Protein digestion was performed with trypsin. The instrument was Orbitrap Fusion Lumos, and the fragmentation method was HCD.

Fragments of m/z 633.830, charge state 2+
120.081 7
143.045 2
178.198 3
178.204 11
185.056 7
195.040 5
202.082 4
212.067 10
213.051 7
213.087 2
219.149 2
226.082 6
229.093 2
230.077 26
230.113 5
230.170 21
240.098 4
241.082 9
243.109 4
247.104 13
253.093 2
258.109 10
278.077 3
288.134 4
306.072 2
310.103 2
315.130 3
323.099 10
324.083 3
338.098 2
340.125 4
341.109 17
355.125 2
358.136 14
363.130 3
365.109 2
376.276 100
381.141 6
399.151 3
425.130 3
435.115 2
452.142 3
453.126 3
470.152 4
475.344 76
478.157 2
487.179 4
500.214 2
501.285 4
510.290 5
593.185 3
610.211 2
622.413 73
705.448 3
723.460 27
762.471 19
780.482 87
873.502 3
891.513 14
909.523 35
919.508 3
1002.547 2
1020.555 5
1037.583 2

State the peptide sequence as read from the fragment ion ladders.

The precursor appears at m/z 633.830 with charge 2+; its neutral mass is 1265.645 Da.

y ladder, read from the C-terminal end, beginning with water plus a proton (19.018):
y1 376.276: +357.258 = K(+229.16)
y2 475.344: +99.068 = V
y3 622.413: +147.069 = F
y4 723.460: +101.047 = T
y5 780.482: +57.022 = G
y6 909.523: +129.041 = E
y7 1037.583: +128.060 = Q
From the final y ion to the whole peptide (MH+): 229.07 = a gap that may be D + N (this step gives no order)

b ladder, starting at 1.007 for a proton, read from the N-terminus:
b2 230.077: +229.070 = a gap that may be D + N (this step gives no order)
b3 358.136: +128.059 = Q
b4 487.179: +129.043 = E

From these steps alone: [229.070 Da]QEGTFVK(tmt).

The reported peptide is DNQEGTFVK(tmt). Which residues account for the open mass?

DN weighs 229.070, for the gap of 229.070.
The whole peptide comes to 1265.645 Da, against 1265.645 measured.

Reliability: 0.99
Ion assignments: 120.081 immonium F; 202.082 a2; 212.067 b2-H2O; 213.051 b2-NH3; 230.077 b2; 230.113 int QE-CO; 230.170 tag ion; 240.098 int QE-H2O; 243.109 int NQ; 258.109 int QE; 315.130 int QEG; 340.125 b3-H2O; 341.109 b3-NH3; 358.136 b3; 376.276 y1; 470.152 b4-NH3; 475.344 y2; 487.179 b4; 510.290 y7-H2O++; 622.413 y3; 705.448 y4-H2O; 723.460 y4; 762.471 y5-H2O; 780.482 y5; 891.513 y6-H2O; 909.523 y6; 1020.555 y7-NH3; 1037.583 y7